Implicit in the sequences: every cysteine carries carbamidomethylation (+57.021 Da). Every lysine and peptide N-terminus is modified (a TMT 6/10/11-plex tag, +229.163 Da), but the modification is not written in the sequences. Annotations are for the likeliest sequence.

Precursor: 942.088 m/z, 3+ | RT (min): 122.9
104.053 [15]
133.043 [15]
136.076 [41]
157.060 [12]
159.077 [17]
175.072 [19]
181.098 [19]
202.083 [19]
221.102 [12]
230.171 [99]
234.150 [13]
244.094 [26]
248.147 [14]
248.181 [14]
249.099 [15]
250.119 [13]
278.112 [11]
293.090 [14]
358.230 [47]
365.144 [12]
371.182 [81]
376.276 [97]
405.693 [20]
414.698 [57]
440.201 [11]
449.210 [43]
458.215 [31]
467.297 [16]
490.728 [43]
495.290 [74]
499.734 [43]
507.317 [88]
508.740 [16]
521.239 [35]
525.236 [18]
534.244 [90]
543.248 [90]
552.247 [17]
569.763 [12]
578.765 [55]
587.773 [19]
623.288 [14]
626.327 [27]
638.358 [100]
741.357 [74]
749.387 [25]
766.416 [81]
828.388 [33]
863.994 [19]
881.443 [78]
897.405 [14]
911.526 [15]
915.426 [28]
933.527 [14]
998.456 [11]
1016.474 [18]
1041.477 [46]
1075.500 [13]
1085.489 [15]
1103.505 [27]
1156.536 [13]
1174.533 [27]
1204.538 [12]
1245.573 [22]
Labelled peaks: imm. M (104.053), imm. C(cam) (133.043), imm. Y (136.076), internal SS-H2O (157.060), internal SA (159.077), internal SS (175.072), internal SN (202.083), whole tag (230.171), internal N[+0.9840]Q (244.094), b2^2 (248.147), internal NY-CO (250.119), internal NY (278.112), b1 (358.230), internal SNY (365.144), b4^2 (371.182), y1 (376.276), b5-H2O^2 (405.693), b5^2 (414.698), b6-H2O^2 (449.210), b6^2 (458.215), a2 (467.297), b2 (495.290), b7-H2O^2 (499.734), y2 (507.317), b7^2 (508.740), y6^2 (521.239), b8-H2O^2 (543.248), b9-H2O^2 (578.765), b9^2 (587.773), b10^2 (623.288), b3 (626.327), y3 (638.358), b4 (741.357), y4-NH3 (749.387), y4 (766.416), b5 (828.388), y5 (881.443), b6-H2O (897.405), b6 (915.426), b7-H2O (998.456), b7 (1016.474), y6 (1041.477), a8 (1075.500), b8-H2O (1085.489), b8 (1103.505), b9-H2O (1156.536), b9 (1174.533), y7 (1204.538), b10 (1245.573)
Shortlist:
* QHMDSSTSAASSSNYCN[+0.9840]QMMK (98%)
PTMs: deamidation on N17
Calculated monoisotopic mass: 2823.2338 Da
Matched intensity: 85%
Cleavages seen: 17 of 20
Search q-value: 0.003
From protein: Ribonuclease pancreatic (RNASE1, P61823)
Position in protein: 37-57
Stretches of unproven order: S11-N14

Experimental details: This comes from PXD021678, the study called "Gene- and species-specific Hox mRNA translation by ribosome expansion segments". The sample was taken from Mus musculus. Sample conditions: strain: C3H/10T1/2; material: cell lysate; extract: 4xS1m aptamer RNA pulldown, RNase A eluate. Proteolytic enzyme: trypsin. Peptides were fragmented with HCD and the spectra were recorded on LTQ Orbitrap Elite.